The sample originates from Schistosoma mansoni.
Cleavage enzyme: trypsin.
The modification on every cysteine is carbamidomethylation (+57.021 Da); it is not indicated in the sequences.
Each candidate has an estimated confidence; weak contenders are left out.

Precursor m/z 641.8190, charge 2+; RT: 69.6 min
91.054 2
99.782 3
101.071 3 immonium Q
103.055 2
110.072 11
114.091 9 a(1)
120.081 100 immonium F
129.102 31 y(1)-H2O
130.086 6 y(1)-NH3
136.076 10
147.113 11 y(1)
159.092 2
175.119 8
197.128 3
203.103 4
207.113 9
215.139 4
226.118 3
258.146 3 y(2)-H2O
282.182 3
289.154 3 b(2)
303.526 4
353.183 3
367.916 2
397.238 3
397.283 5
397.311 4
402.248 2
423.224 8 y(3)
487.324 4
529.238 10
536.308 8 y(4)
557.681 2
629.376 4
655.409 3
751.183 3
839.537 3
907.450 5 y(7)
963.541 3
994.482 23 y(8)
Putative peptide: (+42.01)-VFSDQQLFEK
Chance of being right: 0.99
Modified residues: acetylation on the N-terminus; Molecular formula: C59H87N13O19; Precursor mass error: -0.5 ppm; Protein match: Hexokinase (Q26609); Protein's organism: Schistosoma mansoni; Observed mass: 1281.623 Da; Order not fixed by the main ion series: V1-F2, D4-Q6, F8-E9